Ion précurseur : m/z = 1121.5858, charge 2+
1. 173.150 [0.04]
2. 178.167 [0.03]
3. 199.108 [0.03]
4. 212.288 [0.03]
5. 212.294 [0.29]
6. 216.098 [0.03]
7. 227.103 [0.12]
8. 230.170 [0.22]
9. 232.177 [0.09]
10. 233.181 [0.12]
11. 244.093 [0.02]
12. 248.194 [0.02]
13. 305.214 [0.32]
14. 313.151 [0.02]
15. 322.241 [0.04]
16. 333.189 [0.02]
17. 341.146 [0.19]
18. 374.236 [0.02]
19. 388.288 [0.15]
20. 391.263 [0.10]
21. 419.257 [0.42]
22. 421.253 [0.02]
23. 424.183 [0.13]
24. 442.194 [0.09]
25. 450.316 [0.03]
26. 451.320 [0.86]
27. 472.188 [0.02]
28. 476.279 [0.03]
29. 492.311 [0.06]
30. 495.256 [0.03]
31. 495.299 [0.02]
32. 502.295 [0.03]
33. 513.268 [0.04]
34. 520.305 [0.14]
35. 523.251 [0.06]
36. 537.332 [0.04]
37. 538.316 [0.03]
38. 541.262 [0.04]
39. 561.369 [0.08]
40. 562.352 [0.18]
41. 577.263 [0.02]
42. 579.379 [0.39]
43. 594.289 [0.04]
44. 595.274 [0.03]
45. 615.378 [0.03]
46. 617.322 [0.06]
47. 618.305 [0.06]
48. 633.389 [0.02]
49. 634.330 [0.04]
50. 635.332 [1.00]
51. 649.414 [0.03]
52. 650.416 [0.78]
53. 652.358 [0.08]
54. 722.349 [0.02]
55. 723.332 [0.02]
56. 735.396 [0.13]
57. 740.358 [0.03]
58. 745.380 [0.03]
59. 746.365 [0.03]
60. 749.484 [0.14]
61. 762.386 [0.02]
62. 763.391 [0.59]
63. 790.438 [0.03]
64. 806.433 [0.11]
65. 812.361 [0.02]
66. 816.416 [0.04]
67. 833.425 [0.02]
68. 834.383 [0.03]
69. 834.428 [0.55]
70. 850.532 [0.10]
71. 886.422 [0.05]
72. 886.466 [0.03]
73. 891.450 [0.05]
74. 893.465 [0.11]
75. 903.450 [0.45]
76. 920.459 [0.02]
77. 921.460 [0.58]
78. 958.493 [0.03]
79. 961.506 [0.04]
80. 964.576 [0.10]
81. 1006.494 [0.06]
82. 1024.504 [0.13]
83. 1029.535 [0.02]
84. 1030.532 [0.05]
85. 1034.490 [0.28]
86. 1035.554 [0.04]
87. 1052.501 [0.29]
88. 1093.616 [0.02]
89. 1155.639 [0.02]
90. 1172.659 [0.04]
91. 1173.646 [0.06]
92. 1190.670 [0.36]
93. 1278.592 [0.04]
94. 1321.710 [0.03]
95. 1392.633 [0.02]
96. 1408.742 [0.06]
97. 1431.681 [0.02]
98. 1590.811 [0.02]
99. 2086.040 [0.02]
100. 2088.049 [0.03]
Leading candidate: [TMTpro]-NTDQASMPENTVAQK[TMTpro], near certain
Mods: a TMTpro tag on the N-terminus and a TMTpro tag on K15 | Chemical formula: C81[13C]14H158N22[15N]4O33S | Precursor mass error: +0.6 ppm | Matched intensity: 80% | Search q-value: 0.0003 | Measured neutral mass: 2241.157 Da
Assigned peaks:
* 199.108 = int. PE-CO
* 216.098 = int. NT
* 227.103 = int. PE
* 244.093 = int. DQ
* 305.214 = whole tag
* 341.146 = int. PEN
* 391.263 = a1
* 419.257 = b1
* 442.194 = int. PENT
* 451.320 = y1
* 472.188 = int. MPEN
* 492.311 = a2
* 502.295 = b2-H2O
* 520.305 = b2
* 541.262 = int. PENTV
* 561.369 = y2-H2O
* 562.352 = y2-NH3
* 579.379 = y2
* 617.322 = b3-H2O
* 618.305 = b3-NH3
* 633.389 = y3-NH3
* 635.332 = b3
* 650.416 = y3
* 652.358 = y9-H2O++
* 735.396 = a4
* 745.380 = b4-H2O
* 746.365 = b4-NH3
* 749.484 = y4
* 763.391 = b4
* 806.433 = a5
* 816.416 = b5-H2O
* 834.428 = b5
* 850.532 = y5
* 893.465 = a6
* 903.450 = b6-H2O
* 921.460 = b6
* 964.576 = y6
* 1024.504 = a7
* 1034.490 = b7-H2O
* 1052.501 = b7
* 1093.616 = y7
* 1172.659 = y8-H2O
* 1173.646 = y8-NH3
* 1190.670 = y8
* 1278.592 = b9
* 1321.710 = y9
* 1392.633 = b10
* 1408.742 = y10
* 1590.811 = y12-NH3

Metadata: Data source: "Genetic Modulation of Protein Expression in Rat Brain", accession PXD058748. The sample was prepared from Rattus norvegicus. Protease used: trypsin. Which instrument and fragmentation? Orbitrap Fusion and HCD.